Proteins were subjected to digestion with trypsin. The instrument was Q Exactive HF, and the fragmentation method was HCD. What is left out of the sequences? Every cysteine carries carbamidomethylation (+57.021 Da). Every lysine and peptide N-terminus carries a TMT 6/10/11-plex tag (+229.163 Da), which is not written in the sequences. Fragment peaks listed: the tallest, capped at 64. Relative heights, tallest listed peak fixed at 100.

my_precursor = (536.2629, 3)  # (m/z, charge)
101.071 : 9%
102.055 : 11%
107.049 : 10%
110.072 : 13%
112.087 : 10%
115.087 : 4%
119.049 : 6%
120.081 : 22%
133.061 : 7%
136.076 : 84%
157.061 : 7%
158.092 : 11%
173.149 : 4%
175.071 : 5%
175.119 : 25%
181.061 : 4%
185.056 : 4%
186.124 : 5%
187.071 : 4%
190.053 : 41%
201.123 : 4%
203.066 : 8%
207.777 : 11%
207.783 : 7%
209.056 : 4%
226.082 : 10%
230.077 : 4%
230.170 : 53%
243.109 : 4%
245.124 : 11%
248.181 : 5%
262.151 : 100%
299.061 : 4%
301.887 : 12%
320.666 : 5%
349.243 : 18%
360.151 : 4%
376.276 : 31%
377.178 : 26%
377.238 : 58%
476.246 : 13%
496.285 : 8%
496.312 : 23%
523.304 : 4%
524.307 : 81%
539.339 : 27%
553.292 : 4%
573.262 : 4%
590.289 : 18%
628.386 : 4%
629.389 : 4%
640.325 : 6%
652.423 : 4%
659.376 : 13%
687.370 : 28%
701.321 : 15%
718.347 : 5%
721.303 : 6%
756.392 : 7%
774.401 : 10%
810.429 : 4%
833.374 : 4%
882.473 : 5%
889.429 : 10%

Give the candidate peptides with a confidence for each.
FFYSDQNVDSR (0.99)

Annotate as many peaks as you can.
101.071 imm Q; 112.087 imm R-NH3; 120.081 imm F; 136.076 imm Y; 158.092 y1-NH3; 175.071 internal SD-CO; 175.119 y1; 185.056 internal SD-H2O; 203.066 internal SD; 230.170 whole tag; 243.109 internal QN; 245.124 y2-NH3; 262.151 y2; 349.243 a1; 360.151 y3-NH3; 377.178 y3; 377.238 b1; 476.246 y4; 496.312 a2; 524.307 b2; 573.262 y5-NH3; 590.289 y5; 659.376 a3; 687.370 b3; 701.321 y6-NH3; 718.347 y6; 756.392 b4-H2O; 774.401 b4; 833.374 y7; 889.429 b5